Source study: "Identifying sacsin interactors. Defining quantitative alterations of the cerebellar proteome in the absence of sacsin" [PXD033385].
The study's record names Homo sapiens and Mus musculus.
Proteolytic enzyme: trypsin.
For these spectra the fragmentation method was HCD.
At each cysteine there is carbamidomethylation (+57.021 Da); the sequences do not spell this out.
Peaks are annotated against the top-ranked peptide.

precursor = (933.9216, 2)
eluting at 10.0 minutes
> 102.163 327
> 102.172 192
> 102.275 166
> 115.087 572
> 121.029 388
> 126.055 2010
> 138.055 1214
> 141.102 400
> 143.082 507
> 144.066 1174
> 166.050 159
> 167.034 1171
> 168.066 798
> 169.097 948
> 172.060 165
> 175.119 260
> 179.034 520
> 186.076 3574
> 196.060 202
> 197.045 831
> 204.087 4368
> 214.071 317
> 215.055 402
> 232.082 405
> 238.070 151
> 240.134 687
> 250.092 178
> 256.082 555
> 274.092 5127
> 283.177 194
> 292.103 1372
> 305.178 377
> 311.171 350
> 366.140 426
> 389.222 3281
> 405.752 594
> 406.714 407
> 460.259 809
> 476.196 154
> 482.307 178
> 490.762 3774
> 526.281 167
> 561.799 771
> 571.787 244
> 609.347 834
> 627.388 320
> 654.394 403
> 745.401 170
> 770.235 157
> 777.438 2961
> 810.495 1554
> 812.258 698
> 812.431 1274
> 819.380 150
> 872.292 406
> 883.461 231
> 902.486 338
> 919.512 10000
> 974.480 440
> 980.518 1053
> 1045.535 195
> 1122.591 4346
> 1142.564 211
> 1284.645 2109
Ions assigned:
mz,ion
919.512,Y0+
274.092,oxonium NeuAc-H2O
204.087,oxonium HexNAc
1122.591,Y1+
186.076,oxonium HexNAc-H2O
389.222,y7++
777.438,y7+
292.103,oxonium NeuAc
138.055,oxonium HexNAc fragment
144.066,oxonium HexNAc fragment
169.097,internal AP
609.347,y5+
460.259,Y0++
168.066,oxonium HexNAc-2H2O
561.799,Y1++
240.134,b3+
115.087,a2+
143.082,b2+
366.140,oxonium HexHexNAc
141.102,internal AP-CO
305.178,y5++
311.171,b4+
175.119,y1+
283.177,a4+
745.401,b8+
Peptide call: AAPAPT(O-HexNAc1Hex1NeuAc2)HVR, strong
Intensity explained: 66% | Precursor neutral mass: 1865.829 Da | Order taken from the database: P5-V8